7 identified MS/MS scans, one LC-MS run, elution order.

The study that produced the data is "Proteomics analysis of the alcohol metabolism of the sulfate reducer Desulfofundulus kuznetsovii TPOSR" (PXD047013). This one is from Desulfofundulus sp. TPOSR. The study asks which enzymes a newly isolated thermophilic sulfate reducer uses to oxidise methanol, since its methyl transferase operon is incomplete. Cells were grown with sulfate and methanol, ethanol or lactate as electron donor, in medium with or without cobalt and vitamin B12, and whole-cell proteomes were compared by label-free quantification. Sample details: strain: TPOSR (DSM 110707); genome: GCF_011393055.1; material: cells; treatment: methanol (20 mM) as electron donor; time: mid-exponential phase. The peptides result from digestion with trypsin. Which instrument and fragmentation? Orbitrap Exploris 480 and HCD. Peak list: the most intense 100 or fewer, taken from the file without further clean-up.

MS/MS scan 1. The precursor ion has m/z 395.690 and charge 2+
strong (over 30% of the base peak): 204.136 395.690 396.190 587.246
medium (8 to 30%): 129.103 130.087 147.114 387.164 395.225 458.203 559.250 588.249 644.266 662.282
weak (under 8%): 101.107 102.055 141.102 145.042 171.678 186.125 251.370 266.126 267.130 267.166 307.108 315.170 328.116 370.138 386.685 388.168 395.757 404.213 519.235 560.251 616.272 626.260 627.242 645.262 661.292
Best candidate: RDDAEGK 99%
Bond coverage: 4 of 6
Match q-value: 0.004
Stretches of unproven order: R1-D3
Fragment assignments:
147.114  y(1)
204.136  y(2)
404.213  y(4)
387.164  b(3)
458.203  b(4)
587.246  b(5)
644.266  b(6)
129.103  y(1)-H2O
130.087  y(1)-NH3
186.125  y(2)-H2O
315.170  y(3)-H2O
370.138  b(3)-NH3
626.260  b(6)-H2O
627.242  b(6)-NH3
559.250  a(5)
616.272  a(6)
386.685  parent-H2O^2
395.690  parent^2
101.107  imm. K
102.055  imm. E
388.168  b(3) M+1
396.190  parent^2 M+1
560.251  a(5) M+1
588.249  b(5) M+1

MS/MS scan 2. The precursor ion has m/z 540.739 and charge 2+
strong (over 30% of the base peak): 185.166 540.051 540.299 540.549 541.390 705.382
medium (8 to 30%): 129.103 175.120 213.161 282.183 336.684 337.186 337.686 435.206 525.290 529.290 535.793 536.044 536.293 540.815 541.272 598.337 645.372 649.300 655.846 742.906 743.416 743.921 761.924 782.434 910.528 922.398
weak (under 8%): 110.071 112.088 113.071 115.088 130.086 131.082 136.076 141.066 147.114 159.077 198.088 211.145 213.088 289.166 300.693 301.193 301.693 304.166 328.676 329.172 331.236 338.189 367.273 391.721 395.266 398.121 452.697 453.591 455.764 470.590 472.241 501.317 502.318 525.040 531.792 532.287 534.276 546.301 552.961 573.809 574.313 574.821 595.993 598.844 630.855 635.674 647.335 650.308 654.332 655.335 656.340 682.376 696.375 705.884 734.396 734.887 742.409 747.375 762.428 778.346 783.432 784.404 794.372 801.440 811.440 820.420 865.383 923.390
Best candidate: GTGSEDVMER 90%
Bond coverage: 8 of 9
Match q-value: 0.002
Stretches of unproven order: G1-T2
Fragment assignments:
175.120  y(1)
304.166  y(2)
435.206  y(3)
534.276  y(4)
649.300  y(5)
778.346  y(6)
865.383  y(7)
922.398  y(8)
159.077  b(2)
452.697  y(8)-H2O^2
141.066  b(2)-H2O
198.088  b(3)-H2O
131.082  a(2)
112.088  imm. R-NH3
650.308  y(5) M+1

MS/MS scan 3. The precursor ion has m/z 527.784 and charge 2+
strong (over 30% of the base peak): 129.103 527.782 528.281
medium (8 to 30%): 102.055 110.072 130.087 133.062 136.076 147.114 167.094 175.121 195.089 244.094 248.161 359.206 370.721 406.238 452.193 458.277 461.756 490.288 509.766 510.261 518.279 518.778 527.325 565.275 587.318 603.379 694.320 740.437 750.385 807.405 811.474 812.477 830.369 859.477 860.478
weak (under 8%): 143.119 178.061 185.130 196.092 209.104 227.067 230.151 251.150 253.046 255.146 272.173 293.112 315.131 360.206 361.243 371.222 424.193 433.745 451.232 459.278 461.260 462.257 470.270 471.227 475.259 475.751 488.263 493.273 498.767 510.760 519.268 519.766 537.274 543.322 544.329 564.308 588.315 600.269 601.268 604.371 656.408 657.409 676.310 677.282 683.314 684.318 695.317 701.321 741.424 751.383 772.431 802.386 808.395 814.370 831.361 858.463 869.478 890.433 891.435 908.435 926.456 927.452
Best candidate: DQAHLEITK 99%
Bond coverage: 8 of 8
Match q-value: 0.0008
Stretches of unproven order: none
Fragment assignments:
147.114  y(1)
248.161  y(2)
361.243  y(3)
490.288  y(4)
603.379  y(5)
740.437  y(6)
370.721  y(6)^2
811.474  y(7)
406.238  y(7)^2
470.270  y(8)^2
244.094  b(2)
315.131  b(3)
452.193  b(4)
565.275  b(5)
694.320  b(6)
807.405  b(7)
129.103  y(1)-H2O
130.087  y(1)-NH3
230.151  y(2)-H2O
461.260  y(8)-H2O^2
461.756  y(8)-NH3^2
227.067  b(2)-NH3
676.310  b(6)-H2O
677.282  b(6)-NH3
890.433  b(8)-H2O
424.193  a(4)
519.268  parent-NH3^2
527.782  parent^2
209.104  int. AH
251.150  int. HL
451.232  int. AHLE
102.055  imm. E
110.072  imm. H
371.222  y(6)^2 M+1
462.257  y(8)-NH3^2 M+1
519.766  parent-NH3^2 M+1
528.281  parent^2 M+1
812.477  y(7) M+1
891.435  b(8)-H2O M+1

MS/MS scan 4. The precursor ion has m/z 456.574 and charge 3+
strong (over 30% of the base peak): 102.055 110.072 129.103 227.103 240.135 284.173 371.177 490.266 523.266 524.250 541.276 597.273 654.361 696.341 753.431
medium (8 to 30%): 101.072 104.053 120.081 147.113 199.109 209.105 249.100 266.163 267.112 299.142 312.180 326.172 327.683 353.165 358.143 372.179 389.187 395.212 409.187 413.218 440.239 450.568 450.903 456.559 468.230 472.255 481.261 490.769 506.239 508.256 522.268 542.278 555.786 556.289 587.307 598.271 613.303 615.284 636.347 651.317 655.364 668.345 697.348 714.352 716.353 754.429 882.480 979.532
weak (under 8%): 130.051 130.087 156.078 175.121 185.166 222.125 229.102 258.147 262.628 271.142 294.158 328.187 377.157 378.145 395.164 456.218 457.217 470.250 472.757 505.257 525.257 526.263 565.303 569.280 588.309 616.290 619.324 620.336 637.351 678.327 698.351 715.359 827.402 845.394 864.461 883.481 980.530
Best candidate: EKMPEVIQEHK 99%
Bond coverage: 9 of 10
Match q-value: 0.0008
Stretches of unproven order: E1-K2
Fragment assignments:
147.113  y(1)
284.173  y(2)
413.218  y(3)
541.276  y(4)
271.142  y(4)^2
654.361  y(5)
327.683  y(5)^2
753.431  y(6)
882.480  y(7)
979.532  y(8)
490.266  y(8)^2
555.786  y(9)^2
258.147  b(2)
389.187  b(3)
615.284  b(5)
714.352  b(6)
129.103  y(1)-H2O
130.087  y(1)-NH3
266.163  y(2)-H2O
523.266  y(4)-H2O
524.250  y(4)-NH3
262.628  y(4)-NH3^2
636.347  y(5)-H2O
864.461  y(7)-H2O
481.261  y(8)-H2O^2
240.135  b(2)-H2O
371.177  b(3)-H2O
468.230  b(4)-H2O
597.273  b(5)-H2O
299.142  b(5)-H2O^2
696.341  b(6)-H2O
102.055  a(1)
450.568  parent-H2O^3
199.109  int. PE-CO
227.103  int. PE
229.102  int. MP
249.100  int. EH-H2O
267.112  int. EH
326.172  int. PEV
358.143  int. MPE
457.217  int. MPEV
508.256  int. IQEH
101.072  imm. Q
104.053  imm. M
110.072  imm. H
328.187  y(5)^2 M+1
372.179  b(3)-H2O M+1
450.903  parent-H2O^3 M+1
490.769  y(8)^2 M+1
525.257  y(4)-NH3 M+1
542.278  y(4) M+1
556.289  y(9)^2 M+1
598.271  b(5)-H2O M+1
616.290  b(5) M+1
637.351  y(5)-H2O M+1
655.364  y(5) M+1
697.348  b(6)-H2O M+1
698.351  b(6)-H2O M+2
715.359  b(6) M+1
754.429  y(6) M+1
883.481  y(7) M+1
980.530  y(8) M+1

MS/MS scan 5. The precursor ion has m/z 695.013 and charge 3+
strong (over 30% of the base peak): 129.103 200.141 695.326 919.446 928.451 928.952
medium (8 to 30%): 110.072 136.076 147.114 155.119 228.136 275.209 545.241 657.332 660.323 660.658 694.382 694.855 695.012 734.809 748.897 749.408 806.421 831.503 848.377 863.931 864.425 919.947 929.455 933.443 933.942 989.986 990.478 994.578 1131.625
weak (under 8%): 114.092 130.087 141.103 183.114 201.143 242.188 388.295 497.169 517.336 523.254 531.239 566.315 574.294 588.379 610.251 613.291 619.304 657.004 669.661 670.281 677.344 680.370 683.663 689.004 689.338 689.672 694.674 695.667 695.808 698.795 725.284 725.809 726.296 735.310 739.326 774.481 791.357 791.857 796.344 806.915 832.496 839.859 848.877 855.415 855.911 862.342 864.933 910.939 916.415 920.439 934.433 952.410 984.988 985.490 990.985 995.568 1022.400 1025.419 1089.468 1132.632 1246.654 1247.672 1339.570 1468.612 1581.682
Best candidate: NIEDDHLDHYGSVAEIKK 99%
Bond coverage: 17 of 17
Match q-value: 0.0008
Stretches of unproven order: none
Fragment assignments:
147.114  y(1)
275.209  y(2)
388.295  y(3)
517.336  y(4)
588.379  y(5)
774.481  y(7)
831.503  y(8)
994.578  y(9)
1131.625  y(10)
566.315  y(10)^2
1246.654  y(11)
680.370  y(12)^2
748.897  y(13)^2
806.421  y(14)^2
863.931  y(15)^2
928.451  y(16)^2
619.304  y(16)^3
984.988  y(17)^2
228.136  b(2)
952.410  b(8)
1089.468  b(9)
545.241  b(9)^2
698.795  b(12)^2
848.377  b(15)^2
129.103  y(1)-H2O
130.087  y(1)-NH3
855.415  y(15)-NH3^2
919.446  y(16)-H2O^2
739.326  b(13)-H2O^2
839.859  b(15)-NH3^2
200.141  a(2)
689.004  parent-H2O^3
695.012  parent^3
242.188  int. IK
497.169  int. EDDH
110.072  imm. H
136.076  imm. Y
201.143  a(2) M+1
689.338  parent-H2O^3 M+1
689.672  parent-H2O^3 M+2
848.877  b(15)^2 M+1
855.911  y(15)-NH3^2 M+1
864.425  y(15)^2 M+1
864.933  y(15)^2 M+2
919.947  y(16)-H2O^2 M+1
928.952  y(16)^2 M+1
929.455  y(16)^2 M+2
985.490  y(17)^2 M+1
1132.632  y(10) M+1

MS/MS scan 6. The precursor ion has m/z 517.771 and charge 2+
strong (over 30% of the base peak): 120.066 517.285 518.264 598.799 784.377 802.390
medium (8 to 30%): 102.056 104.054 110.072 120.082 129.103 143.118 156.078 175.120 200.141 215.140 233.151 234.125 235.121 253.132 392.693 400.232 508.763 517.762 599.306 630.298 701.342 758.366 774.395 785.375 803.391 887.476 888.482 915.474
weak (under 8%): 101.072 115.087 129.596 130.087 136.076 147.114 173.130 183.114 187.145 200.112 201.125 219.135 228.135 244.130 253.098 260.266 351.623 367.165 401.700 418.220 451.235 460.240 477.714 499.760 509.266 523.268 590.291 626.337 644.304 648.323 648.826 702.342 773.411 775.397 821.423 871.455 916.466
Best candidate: NFRPDATLT 99%
Bond coverage: 5 of 8
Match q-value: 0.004
Stretches of unproven order: N1-R3, P4-D5
Fragment assignments:
120.066  y(1)
233.151  y(2)
418.220  b(3)
630.298  b(5)
701.342  b(6)
802.390  b(7)
401.700  b(7)^2
915.474  b(8)
102.056  y(1)-H2O
215.140  y(2)-H2O
784.377  b(7)-H2O
392.693  b(7)-H2O^2
234.125  a(2)
774.395  a(7)
887.476  a(8)
508.763  parent-H2O^2
120.082  imm. F
509.266  parent-H2O^2 M+1
702.342  b(6) M+1
775.397  a(7) M+1
785.375  b(7)-H2O M+1
803.391  b(7) M+1
888.482  a(8) M+1

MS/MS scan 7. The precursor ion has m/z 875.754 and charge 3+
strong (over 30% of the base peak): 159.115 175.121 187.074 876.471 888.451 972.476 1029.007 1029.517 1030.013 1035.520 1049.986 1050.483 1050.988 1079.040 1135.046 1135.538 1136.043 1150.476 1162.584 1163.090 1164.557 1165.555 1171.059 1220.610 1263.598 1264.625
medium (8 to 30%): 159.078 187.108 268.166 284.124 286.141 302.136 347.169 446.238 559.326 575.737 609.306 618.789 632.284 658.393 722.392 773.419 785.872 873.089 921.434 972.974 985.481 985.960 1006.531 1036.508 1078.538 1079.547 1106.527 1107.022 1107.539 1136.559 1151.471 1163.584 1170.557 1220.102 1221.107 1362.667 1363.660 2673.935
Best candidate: GEVAGIEEDGGNLVVEFDDVLVGDR with a sodium ion in place of a proton (+21.982 Da) (unlocalised) 90%
Fragment assignments:
175.121  y(1)
347.169  y(3)
446.238  y(4)
559.326  y(5)
658.393  y(6)
773.419  y(7)
888.451  y(8)
1035.520  y(9)
1164.557  y(10)
1049.986  y(19)^2
1106.527  y(20)^2
1135.046  y(21)^2
1170.557  y(22)^2
1220.102  y(23)^2
187.074  b(2)
286.141  b(3)
1150.476  b(12)
159.078  a(2)
1050.483  y(19)^2 M+1
1050.988  y(19)^2 M+2
1107.022  y(20)^2 M+1
1151.471  b(12) M+1
1165.555  y(10) M+1
1171.059  y(22)^2 M+1
1220.610  y(23)^2 M+1
1221.107  y(23)^2 M+2